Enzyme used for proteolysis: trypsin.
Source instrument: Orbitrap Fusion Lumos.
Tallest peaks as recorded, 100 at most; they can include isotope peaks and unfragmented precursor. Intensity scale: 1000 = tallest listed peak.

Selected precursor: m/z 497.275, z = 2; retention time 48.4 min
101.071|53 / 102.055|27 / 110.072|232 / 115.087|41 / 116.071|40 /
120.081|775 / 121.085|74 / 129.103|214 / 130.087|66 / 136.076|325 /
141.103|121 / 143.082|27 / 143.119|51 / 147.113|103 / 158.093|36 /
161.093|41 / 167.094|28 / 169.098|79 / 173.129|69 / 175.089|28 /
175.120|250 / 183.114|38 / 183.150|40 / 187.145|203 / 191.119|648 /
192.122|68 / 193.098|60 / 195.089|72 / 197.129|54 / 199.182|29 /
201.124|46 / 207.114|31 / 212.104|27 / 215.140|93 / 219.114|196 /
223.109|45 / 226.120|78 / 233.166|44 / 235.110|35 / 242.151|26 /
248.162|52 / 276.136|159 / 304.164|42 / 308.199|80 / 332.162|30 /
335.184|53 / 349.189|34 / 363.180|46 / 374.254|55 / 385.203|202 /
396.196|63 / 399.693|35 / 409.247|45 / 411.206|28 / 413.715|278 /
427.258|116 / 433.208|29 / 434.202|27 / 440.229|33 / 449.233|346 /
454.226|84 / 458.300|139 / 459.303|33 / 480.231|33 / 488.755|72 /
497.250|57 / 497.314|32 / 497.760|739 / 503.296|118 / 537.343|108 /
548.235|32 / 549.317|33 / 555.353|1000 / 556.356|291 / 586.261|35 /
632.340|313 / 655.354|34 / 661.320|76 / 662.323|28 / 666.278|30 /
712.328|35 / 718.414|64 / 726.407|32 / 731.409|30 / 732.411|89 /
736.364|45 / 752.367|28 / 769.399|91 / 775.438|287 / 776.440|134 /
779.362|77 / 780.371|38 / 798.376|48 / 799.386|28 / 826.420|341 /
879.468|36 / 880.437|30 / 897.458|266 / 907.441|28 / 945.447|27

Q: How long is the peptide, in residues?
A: It has 9 residues.

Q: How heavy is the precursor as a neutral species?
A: The neutral mass is 992.535 Da, from (m/z − 1.00728) × 2.

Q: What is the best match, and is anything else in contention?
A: {"AFGYPPLTK": 0.99}

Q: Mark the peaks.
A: 120.081 = imm. F, 121.085 = imm. F isotope, 129.103 = y1-H2O, 130.087 = y1-NH3, 136.076 = imm. Y, 147.113 = y1, 191.119 = a2, 192.122 = a2 isotope, 219.114 = b2, 248.162 = y2, 276.136 = b3, 308.199 = internal PPL, 409.247 = internal PPLT, 458.300 = y4, 459.303 = y4 isotope, 537.343 = y5-H2O, 555.353 = y5, 556.356 = y5 isotope, 718.414 = y6, 775.438 = y7, 776.440 = y7 isotope
Apparently also in the isolation window: TSLQDFHLDEER/3 at m/z 497.24, with 175.120 = y1, 304.164 = y2, 433.208 = y3, 548.235 = y4, 661.320 = y5, 798.376 = y6, 945.447 = y7